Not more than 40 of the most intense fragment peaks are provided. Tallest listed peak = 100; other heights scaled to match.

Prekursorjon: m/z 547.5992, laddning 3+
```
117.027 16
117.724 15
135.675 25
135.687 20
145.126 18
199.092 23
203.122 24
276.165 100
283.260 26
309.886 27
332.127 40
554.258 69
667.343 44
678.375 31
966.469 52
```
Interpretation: VMAMEIPAMLYDTR
Reliability: good
Runners-up: none in contention
Elemental formula: C71H117N17O21S3; Share of listed intensity explained: 62%; Cleavages seen: 4 of 13; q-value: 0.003; Measured neutral mass: 1639.776 Da; Order not fixed by the main ion series: V1-I6, P7-M9, Y11-D12, T13-R14
Fragment matches: [(276.165, "y(2)"), (554.258, "y(4)"), (667.343, "y(5)"), (966.469, "y(8)"), (203.122, "a(2)"), (332.127, "int. AME")]

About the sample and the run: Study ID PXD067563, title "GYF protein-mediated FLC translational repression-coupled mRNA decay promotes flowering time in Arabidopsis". Sample: Arabidopsis thaliana. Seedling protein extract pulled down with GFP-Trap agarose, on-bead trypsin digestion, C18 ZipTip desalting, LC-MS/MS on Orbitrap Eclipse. Conditions of this sample: material: seedlings; time: 1 week old; genotype: wild type; treatment: GFP-Trap pull-down; extract: GFP-Trap immunoprecipitate, on-bead digest. The protease here was trypsin. MS instrument: Orbitrap Eclipse | fragmentation: HCD.